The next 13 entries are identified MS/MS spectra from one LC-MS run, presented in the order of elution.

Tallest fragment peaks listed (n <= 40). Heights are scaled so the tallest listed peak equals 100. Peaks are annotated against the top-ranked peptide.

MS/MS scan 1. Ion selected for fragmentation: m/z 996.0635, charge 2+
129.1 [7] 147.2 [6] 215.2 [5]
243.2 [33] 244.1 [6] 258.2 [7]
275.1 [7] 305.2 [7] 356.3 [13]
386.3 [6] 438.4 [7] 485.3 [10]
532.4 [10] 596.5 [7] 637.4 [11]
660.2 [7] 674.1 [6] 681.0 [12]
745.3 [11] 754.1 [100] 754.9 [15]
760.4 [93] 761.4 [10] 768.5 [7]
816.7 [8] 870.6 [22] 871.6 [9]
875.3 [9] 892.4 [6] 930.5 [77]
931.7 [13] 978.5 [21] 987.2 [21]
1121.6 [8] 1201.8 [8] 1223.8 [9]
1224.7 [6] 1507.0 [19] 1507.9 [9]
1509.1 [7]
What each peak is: y1 at 147.2; y2 at 275.1; y8 at 870.6; y14 at 1507.0; y14^2 at 754.1; y16^2 at 875.3; b2 at 243.2; b3 at 356.3; b4 at 485.3; b10 at 1121.6; y1-H2O at 129.1; y2-NH3 at 258.2; y3-NH3 at 386.3; y17-H2O^2 at 930.5; b11-NH3 at 1201.8; a2 at 215.2; precursor-H2O^2 at 987.2; y8 isotope at 871.6; y14 isotope at 1507.9
Putative peptide: IELEPPDKAKPLGTVQQK (confidence 0.90)

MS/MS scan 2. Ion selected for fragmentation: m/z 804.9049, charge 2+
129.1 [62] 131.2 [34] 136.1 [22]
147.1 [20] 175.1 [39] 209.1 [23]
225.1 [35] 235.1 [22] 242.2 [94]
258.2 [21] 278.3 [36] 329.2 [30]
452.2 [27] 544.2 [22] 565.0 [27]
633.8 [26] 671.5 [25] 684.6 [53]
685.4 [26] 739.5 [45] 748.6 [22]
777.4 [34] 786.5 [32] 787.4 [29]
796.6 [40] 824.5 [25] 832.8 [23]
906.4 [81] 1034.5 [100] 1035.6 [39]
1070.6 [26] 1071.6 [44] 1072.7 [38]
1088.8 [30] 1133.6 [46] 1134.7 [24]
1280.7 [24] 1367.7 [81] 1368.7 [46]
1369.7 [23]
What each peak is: y1 at 175.1; y2 at 278.3; y6 at 777.4; y7 at 906.4; y8 at 1034.5; y9 at 1133.6; y10 at 1280.7; y11 at 1367.7; y11^2 at 684.6; y12^2 at 748.6; b2 at 242.2; b3 at 329.2; b2-NH3 at 225.1; y8 isotope at 1035.6; y9 isotope at 1134.7; y11 isotope at 1368.7
Putative peptide: LQSFVKEQLEECR (confidence 0.90)

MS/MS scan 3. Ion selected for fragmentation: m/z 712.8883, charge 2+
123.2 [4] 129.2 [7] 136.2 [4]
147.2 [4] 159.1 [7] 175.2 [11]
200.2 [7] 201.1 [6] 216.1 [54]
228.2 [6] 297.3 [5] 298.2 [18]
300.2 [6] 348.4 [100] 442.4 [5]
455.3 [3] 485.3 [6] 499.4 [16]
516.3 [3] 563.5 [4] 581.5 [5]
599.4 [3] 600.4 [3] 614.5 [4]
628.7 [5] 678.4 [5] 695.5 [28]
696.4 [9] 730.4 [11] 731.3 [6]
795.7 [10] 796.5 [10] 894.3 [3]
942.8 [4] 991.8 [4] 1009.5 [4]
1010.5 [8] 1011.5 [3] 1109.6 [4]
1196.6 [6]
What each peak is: y1 at 175.2; y4 at 442.4; y6 at 695.5; y6^2 at 348.4; y8^2 at 455.3; y10^2 at 563.5; b3 at 300.2; b5 at 516.3; b7 at 730.4; y5-NH3 at 581.5; y6-NH3 at 678.4; y6 isotope at 696.4; b7 isotope at 731.3
Putative peptide: LGELCVDPRPAVR (confidence 0.90)

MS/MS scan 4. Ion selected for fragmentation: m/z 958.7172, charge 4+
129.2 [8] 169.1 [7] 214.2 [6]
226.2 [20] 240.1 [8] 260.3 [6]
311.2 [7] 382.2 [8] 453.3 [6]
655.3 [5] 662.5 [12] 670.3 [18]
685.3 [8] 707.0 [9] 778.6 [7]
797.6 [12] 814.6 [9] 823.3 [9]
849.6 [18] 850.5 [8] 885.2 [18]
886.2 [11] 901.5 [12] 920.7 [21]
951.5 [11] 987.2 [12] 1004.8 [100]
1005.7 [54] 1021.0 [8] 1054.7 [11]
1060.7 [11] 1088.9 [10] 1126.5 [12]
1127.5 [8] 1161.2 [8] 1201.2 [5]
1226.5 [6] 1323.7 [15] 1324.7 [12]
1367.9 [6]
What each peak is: y2 at 260.3; y11 at 1226.5; y12 at 1323.7; y12^2 at 662.5; y14^2 at 778.6; y17^2 at 885.2; y18^2 at 920.7; y20^2 at 1004.8; y20^3 at 670.3; y23^2 at 1161.2; y29^3 at 987.2; y30^3 at 1021.0; y35^3 at 1201.2; y1-H2O at 129.2; b3-H2O at 214.2; b4-H2O at 311.2; b7-NH3 at 655.3; y12 isotope at 1324.7
Putative peptide: GSSPQNTTTPKPSVEGQQPAAAAACEPVDHAQSESILK (confidence 0.90)

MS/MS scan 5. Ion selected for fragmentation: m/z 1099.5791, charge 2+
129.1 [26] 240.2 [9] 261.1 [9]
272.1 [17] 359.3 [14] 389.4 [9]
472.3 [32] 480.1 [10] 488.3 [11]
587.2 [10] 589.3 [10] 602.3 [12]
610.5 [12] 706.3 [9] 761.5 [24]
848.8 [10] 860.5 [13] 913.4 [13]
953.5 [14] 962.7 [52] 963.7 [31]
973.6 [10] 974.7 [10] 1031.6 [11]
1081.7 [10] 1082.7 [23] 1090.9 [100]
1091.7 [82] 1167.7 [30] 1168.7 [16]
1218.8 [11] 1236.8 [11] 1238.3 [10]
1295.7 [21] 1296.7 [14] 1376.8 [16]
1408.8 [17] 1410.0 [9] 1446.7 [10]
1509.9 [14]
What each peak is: y2 at 272.1; y3 at 359.3; y4 at 472.3; y5 at 587.2; y7 at 761.5; y8 at 860.5; y9 at 973.6; y11 at 1167.7; y12 at 1295.7; y13 at 1408.8; b8 at 1031.6; y17-H2O^2 at 962.7; b2-NH3 at 240.2; b5-NH3 at 610.5; precursor-H2O^2 at 1090.9; y11 isotope at 1168.7; y12 isotope at 1296.7
Putative peptide: QKELQYLQGHLVSSDLSPR (confidence 0.99)

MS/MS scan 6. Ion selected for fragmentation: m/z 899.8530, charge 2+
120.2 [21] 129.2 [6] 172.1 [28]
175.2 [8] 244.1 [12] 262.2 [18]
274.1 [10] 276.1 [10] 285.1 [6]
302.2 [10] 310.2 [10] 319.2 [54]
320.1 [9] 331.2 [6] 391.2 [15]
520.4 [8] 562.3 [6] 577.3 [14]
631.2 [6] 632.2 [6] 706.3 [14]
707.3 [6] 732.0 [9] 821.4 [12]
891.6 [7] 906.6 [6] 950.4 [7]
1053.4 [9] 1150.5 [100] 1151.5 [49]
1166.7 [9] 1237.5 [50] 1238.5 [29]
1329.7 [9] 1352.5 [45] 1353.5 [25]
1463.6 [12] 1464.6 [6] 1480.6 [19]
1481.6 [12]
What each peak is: y1 at 175.2; y2 at 262.2; y3 at 391.2; y4 at 577.3; y5 at 706.3; y6 at 821.4; y8 at 1053.4; y9 at 1150.5; y10 at 1237.5; y11 at 1352.5; y12 at 1480.6; b2 at 172.1; b3 at 319.2; b5 at 562.3; y2-H2O at 244.1; y12-NH3 at 1463.6; y12-H2O^2 at 732.0; b3-NH3 at 302.2; b6-H2O at 631.2; precursor-NH3^2 at 891.6; F immonium at 120.2; y5 isotope at 707.3; y9 isotope at 1151.5; y10 isotope at 1238.5; y11 isotope at 1353.5; y12-NH3 isotope at 1464.6; y12 isotope at 1481.6
Putative peptide: NGFQDSPCEDEWESR (confidence 0.90)

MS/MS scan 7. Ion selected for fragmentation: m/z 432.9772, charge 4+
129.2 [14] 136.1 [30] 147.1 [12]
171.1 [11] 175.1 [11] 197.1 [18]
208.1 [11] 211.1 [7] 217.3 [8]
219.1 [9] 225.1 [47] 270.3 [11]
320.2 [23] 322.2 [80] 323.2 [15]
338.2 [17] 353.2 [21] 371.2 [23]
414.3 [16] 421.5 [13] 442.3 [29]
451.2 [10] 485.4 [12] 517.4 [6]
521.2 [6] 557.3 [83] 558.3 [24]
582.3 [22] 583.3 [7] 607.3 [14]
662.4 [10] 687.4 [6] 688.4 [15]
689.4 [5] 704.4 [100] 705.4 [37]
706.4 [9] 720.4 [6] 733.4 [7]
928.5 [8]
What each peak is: y1 at 175.1; y2 at 322.2; y3^2 at 219.1; y5 at 607.3; y6 at 704.4; y7^2 at 421.5; y8 at 928.5; y9^2 at 521.2; b2^2 at 136.1; b3 at 371.2; b4 at 442.3; b5 at 557.3; b6 at 688.4; y6-NH3 at 687.4; b3-H2O at 353.2; a1 at 129.2; a4 at 414.3; b2 or b5-H2O^2 at 270.3; b5 isotope at 558.3; b6 isotope at 689.4; y6 isotope at 705.4
Putative peptide: RLTADMISHPLGDFR (confidence 0.99)

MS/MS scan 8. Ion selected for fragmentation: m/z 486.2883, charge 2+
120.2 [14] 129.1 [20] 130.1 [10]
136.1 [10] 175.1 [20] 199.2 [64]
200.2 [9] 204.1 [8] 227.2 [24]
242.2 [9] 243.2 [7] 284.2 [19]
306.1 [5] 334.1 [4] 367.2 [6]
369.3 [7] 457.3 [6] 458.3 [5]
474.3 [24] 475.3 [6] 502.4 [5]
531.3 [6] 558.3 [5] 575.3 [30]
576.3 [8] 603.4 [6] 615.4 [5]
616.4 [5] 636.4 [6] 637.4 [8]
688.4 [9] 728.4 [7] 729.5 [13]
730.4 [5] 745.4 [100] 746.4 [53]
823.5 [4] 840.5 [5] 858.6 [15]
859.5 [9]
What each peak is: y1 at 175.1; y4 at 474.3; y5 at 575.3; y6 at 688.4; y7 at 745.4; y8 at 858.6; b2 at 227.2; b3 at 284.2; y4-NH3 at 457.3; y5-NH3 at 558.3; y7-NH3 at 728.4; y8-H2O at 840.5; a2 at 199.2; a4 at 369.3; y4 isotope at 475.3; y5 isotope at 576.3; y7 isotope at 746.4; y8 isotope at 859.5
Putative peptide: LLGITPVCR (confidence 0.90)

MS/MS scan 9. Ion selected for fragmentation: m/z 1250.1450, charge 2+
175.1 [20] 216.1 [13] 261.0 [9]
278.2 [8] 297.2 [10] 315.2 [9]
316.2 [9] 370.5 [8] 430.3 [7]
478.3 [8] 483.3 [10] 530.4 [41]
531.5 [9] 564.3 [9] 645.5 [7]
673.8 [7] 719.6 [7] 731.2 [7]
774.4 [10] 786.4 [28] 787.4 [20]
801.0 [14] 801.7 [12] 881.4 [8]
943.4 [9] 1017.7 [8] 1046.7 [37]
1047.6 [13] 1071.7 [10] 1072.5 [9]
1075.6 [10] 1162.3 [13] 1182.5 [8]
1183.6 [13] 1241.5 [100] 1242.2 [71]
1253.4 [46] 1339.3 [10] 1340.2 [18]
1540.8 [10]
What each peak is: y1 at 175.1; y4 at 530.4; y5 at 645.5; y6 at 774.4; y14^2 at 801.0; b5 at 483.3; y17-H2O^2 at 943.4; b9-H2O at 881.4; precursor-H2O^2 at 1241.5; y4 isotope at 531.5
Putative peptide: IIANALSSEPACLAEIEEDKARR (confidence 0.90)

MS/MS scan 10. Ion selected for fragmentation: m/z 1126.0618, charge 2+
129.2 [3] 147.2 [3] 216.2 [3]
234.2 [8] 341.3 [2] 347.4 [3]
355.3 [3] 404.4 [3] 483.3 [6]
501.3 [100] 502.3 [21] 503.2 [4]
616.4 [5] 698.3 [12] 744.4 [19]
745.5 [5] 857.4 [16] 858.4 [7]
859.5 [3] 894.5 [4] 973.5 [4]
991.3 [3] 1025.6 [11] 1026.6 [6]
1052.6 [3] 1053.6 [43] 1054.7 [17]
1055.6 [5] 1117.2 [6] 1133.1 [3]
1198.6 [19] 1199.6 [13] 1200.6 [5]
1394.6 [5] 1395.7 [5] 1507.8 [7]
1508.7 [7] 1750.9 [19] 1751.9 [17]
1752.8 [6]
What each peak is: y1 at 147.2; y2 at 234.2; y3 at 347.4; y4 at 404.4; y5 at 501.3; y6 at 616.4; y9 at 859.5; y11 at 973.5; y14 at 1198.6; y16 at 1394.6; y16^2 at 698.3; b4 at 502.3; b7 at 857.4; b9 at 1053.6; b18 at 1750.9; y2-H2O at 216.2; y5-H2O at 483.3; b3-H2O at 355.3; a9 at 1025.6; y8 or b6 at 744.4; precursor-H2O^2 at 1117.2; b4 isotope at 503.2; b7 isotope at 858.4; b9 isotope at 1054.7; y14 isotope at 1199.6; y16 isotope at 1395.7; b18 isotope at 1751.9
Putative peptide: RESELELPVPGAGGDGADPGLSK (confidence 0.99)

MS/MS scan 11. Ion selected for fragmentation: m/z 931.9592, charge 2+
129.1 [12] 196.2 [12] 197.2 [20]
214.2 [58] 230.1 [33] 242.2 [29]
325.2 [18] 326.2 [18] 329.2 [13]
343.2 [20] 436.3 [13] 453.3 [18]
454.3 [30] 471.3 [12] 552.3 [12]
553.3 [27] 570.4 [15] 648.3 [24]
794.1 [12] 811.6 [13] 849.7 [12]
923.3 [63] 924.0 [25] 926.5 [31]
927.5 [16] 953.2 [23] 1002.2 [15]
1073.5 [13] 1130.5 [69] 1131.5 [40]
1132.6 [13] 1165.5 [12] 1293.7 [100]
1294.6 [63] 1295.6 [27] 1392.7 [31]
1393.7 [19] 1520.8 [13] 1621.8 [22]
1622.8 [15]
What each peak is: y5 at 648.3; y7 at 926.5; y8 at 1073.5; y9 at 1130.5; y10 at 1293.7; y11 at 1392.7; y12 at 1520.8; y13 at 1621.8; y13^2 at 811.6; b2 at 242.2; b3 at 343.2; b4 at 471.3; b5 at 570.4; y1-H2O at 129.1; b3-H2O at 325.2; b3-NH3 at 326.2; b4-H2O at 453.3; b4-NH3 at 454.3; b5-H2O at 552.3; b5-NH3 at 553.3; a2 at 214.2; precursor-H2O^2 at 923.3; y7 isotope at 927.5; y9 isotope at 1131.5; y10 isotope at 1294.6; y11 isotope at 1393.7; y13 isotope at 1622.8
Putative peptide: QITQVYGFYDECLRK (confidence 0.90)

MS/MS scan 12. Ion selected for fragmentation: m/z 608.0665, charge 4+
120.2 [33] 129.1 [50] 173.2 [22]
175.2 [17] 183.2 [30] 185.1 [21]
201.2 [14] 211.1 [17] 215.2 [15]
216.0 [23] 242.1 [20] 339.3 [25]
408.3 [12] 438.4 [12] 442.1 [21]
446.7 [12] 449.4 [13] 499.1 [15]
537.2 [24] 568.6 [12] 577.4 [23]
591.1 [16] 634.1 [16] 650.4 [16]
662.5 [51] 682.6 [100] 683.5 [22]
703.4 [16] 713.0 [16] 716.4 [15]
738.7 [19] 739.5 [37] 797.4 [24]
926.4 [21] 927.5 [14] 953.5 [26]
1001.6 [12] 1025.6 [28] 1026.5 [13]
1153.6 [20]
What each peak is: y4 at 408.3; y5 at 537.2; y6 at 650.4; y7 at 797.4; y8 at 926.4; y9 at 1025.6; y10 at 1153.6; y10^2 at 577.4; y11^2 at 634.1; y12^2 at 682.6; b5 at 591.1; b8 at 953.5; y1-H2O at 129.1; y2-NH3 at 201.2; F immonium at 120.2; y8 isotope at 927.5; y9 isotope at 1026.5
Putative peptide: GKEFEFSQLPLKVEFLECSAK (confidence 0.90)

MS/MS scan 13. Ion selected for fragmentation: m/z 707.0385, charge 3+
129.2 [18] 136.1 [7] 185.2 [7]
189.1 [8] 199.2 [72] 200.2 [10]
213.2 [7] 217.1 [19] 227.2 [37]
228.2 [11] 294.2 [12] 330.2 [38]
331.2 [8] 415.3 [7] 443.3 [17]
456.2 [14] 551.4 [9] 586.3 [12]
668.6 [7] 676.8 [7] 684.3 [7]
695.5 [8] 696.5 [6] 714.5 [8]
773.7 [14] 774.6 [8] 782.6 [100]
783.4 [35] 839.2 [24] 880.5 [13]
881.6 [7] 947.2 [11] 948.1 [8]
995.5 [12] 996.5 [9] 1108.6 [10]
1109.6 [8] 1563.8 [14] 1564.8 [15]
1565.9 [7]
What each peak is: y2 at 294.2; y4 at 551.4; y7 at 880.5; y8 at 995.5; y9 at 1108.6; y11^2 at 676.8; y13 at 1563.8; y13^2 at 782.6; y14^2 at 839.2; y16^2 at 947.2; b2 at 227.2; b3 at 330.2; b4 at 443.3; y1-H2O at 129.2; a2 at 199.2; a4 at 415.3; y7 isotope at 881.6; y8 isotope at 996.5; y9 isotope at 1109.6; y13 isotope at 1564.8
Putative peptide: LLCLLPDNELDSLEEKFK (confidence 0.90)

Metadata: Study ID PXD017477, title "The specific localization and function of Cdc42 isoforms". Organism: Homo sapiens. The study asks whether the two splice isoforms of CDC42, the ubiquitous (CDC42u) and the brain isoform (CDC42b), bind different partners. GFP-tagged constitutively active forms of each isoform, and a GFP-only control, were expressed in HEK cells and pulled down with GFP-Trap beads. Co-precipitated proteins were identified by LC-MS/MS with 4 replicates per condition. Experimental condition: strain: HEK; material: cell lysate; extract: GFP-Trap immunoprecipitation, on-bead trypsin/LysC digest; time: 2 days after transfection. Digestion protease: trypsin. Mass spectrometer: Orbitrap Fusion. Fragmentation method: HCD. Fragment tolerance: 0.5 m/z.